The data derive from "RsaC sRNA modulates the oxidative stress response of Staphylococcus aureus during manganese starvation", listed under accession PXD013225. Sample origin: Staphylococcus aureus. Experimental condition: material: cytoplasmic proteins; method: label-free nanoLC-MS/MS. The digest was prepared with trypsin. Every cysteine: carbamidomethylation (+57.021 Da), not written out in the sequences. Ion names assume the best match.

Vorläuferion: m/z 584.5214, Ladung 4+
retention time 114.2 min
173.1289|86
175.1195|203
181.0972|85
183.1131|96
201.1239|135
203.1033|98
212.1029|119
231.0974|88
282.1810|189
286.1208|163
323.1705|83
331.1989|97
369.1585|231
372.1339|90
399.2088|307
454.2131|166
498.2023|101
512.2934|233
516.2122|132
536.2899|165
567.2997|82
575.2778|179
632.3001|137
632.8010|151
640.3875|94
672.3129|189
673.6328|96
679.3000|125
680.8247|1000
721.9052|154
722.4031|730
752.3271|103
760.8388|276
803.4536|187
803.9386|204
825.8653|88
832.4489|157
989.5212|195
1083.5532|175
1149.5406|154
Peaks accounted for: y11^2 (680.8247), y3 (399.2088), y12^2 (760.8388), y4 (512.2934), y1 (175.1195), y8 (989.5212), b3-18 (282.1810), y11-17^2 (672.3129), y6 (803.4536), y9^2 (575.2778), y11^3 (454.2131), int PGM (286.1208), y9 (1149.5406), y10^2 iso1 (632.8010), y10^2 (632.3001), b2 (201.1239), int PGMTE (516.2122), y17^3 (679.3000), int PN (212.1029), y12-17^2 (752.3271), int TE-28 (203.1033), b2-18 (183.1131), y5 (640.3875), int CPN (372.1339), int TE (231.0974), a2 (173.1289), b6-18 (567.2997)
Hits: {"ISVPGMTECPNCGEYKLSHR": "high"}
Mods: only the fixed ones | Formula: C97H155N29O32S3 | Explained intensity: 68% | Protein: Large ribosomal subunit protein bL32 (rpmF, P66209) | Position in protein: 22-41 | Taxon: Staphylococcus aureus | Observed mass: 2334.056 Da | Residues the ladder does not order: I1-S2, P4-E8, G13-E14, S18-H19